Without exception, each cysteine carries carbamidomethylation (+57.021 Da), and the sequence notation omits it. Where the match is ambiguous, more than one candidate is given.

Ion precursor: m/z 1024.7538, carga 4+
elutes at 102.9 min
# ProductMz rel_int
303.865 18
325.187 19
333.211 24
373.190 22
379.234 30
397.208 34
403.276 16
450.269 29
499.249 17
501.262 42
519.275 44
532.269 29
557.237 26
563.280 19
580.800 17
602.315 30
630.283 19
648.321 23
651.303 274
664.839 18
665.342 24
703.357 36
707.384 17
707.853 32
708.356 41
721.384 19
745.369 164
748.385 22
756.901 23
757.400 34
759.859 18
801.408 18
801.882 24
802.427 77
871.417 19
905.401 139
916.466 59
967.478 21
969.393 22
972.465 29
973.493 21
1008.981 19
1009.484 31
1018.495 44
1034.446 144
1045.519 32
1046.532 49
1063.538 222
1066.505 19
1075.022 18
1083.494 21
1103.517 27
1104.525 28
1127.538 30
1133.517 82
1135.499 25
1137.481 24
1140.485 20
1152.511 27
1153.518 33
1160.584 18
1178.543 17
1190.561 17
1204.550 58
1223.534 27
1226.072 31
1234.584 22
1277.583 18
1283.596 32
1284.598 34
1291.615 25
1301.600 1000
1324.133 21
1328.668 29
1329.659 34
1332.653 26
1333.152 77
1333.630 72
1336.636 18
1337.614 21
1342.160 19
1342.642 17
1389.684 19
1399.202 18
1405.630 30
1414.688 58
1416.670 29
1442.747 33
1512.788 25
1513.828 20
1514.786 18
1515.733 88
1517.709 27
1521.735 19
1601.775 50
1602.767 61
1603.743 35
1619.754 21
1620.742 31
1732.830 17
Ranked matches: {"SGKDITTVNFPPALASGGGYTMSSQLTLPAVECPEGESVK": "99%"}
PTMs: only the fixed ones; Precursor mass error: +1.1 ppm; Share of listed intensity explained: 72%; Cleavages seen: 23 of 39
Peak assignments: 333.211 -> y3; 373.190 -> y7^2; 379.234 -> PPAL internal; 397.208 -> PAVE internal; 450.269 -> PPALA internal; 501.262 -> b5; 519.275 -> y5; 532.269 -> b10^2; 557.237 -> PAVEC internal; 580.800 -> b11^2; 602.315 -> b6; 648.321 -> y6; 651.303 -> y12^2; 664.839 -> b13^2; 665.342 -> b13^2+i; 703.357 -> b7; 707.853 -> y13^2; 708.356 -> y13^2+i; 721.384 -> b14^2; 745.369 -> y7; 748.385 -> b15-17^2; 756.901 -> b15^2; 757.400 -> b15^2+i; 802.427 -> b8; 905.401 -> y8; 916.466 -> b9; 967.478 -> b20^2; 1009.484 -> b21-17^2; 1034.446 -> y9; 1045.519 -> b10-18; 1046.532 -> b10-17; 1063.538 -> b10; 1075.022 -> b22-17^2; 1133.517 -> y10; 1160.584 -> b11; 1204.550 -> y11; 1226.072 -> b25-17^2; 1234.584 -> b25^2; 1283.596 -> y12-18; 1284.598 -> y12-17; 1301.600 -> y12; 1328.668 -> b13; 1332.653 -> b27-18^2; 1333.152 -> b27-17^2; 1389.684 -> b28-17^2; 1414.688 -> y13; 1512.788 -> b15; 1515.733 -> y14

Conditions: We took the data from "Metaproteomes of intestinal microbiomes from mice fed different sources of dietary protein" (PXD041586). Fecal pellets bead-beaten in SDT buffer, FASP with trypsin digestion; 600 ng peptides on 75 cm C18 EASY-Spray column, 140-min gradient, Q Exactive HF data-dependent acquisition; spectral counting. Sample conditions: strain: C57BL/6J; material: feces; treatment: 20% casein protein diet. The digest was prepared with trypsin. Instrument: Q Exactive HF (fragmentation by HCD).